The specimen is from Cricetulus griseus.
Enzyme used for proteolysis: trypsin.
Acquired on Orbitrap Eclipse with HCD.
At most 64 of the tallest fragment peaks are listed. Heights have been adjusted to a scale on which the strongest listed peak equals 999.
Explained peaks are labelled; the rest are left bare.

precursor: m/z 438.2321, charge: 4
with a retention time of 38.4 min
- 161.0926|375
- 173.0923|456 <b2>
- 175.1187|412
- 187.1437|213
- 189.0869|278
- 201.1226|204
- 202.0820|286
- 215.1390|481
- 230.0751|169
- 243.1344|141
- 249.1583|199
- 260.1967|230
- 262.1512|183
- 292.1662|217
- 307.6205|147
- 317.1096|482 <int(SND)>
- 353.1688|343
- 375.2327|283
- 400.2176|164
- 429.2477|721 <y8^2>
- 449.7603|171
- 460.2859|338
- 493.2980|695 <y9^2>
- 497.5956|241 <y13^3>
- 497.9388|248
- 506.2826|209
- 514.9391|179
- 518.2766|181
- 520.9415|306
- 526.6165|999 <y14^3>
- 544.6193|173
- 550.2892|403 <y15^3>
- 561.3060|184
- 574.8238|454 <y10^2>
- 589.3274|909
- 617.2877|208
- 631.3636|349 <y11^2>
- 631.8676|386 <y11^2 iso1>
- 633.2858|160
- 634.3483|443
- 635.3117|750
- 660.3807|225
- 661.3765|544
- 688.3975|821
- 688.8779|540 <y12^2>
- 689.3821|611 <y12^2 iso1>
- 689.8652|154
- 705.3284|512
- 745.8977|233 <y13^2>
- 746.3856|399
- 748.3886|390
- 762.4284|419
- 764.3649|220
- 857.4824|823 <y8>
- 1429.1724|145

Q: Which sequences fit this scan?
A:
- TASNDLYKPLRAEGSK: almost certain, 99%

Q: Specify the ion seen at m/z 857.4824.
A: The m/z 857.4824 peak is y8, meaning the last 8 residues (PLRAEGSK), charge 1+.

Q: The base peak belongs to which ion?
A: Peak at m/z 526.6165, assigned y14^3: the last 14 residues (SNDLYKPLRAEGSK), charge 3+.